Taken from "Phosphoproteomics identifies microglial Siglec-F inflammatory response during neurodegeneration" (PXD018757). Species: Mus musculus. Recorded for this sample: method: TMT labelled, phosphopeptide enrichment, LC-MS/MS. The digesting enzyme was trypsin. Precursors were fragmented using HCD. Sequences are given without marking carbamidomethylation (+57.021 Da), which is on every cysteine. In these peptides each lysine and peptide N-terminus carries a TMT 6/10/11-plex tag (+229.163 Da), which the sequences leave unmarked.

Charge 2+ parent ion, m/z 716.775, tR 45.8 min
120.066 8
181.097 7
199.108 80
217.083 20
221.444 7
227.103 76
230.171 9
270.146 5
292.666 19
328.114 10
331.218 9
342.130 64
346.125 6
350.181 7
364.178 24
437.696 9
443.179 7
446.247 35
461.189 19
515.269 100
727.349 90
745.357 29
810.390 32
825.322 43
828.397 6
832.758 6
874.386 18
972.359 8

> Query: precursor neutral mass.
It is 1431.535 Da, since (m/z − 1.00728) × 2 gives that value.

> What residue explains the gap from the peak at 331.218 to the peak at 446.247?
Delta = 115.029; match: aspartate (D) (residue mass 115.027).

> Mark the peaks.
515.269 → b3-H3PO4
727.349 → b5-H3PO4
199.108 → internal-PE-CO
227.103 → internal-PE
342.130 → internal-PED
825.322 → b5
446.247 → b2
217.083 → y2-H2O
461.189 → y4
874.386 → b6-H3PO4
331.218 → b1
230.171 → intact tag
120.066 → y1
972.359 → b6
443.179 → y4-H2O
346.125 → y3-H2O

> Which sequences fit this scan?
  TDS(+79.97)PDM(+15.99)PEDT 0.99

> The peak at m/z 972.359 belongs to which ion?
It is b6 at m/z 972.359: the first 6 residues (TDSPDM), charge 1+.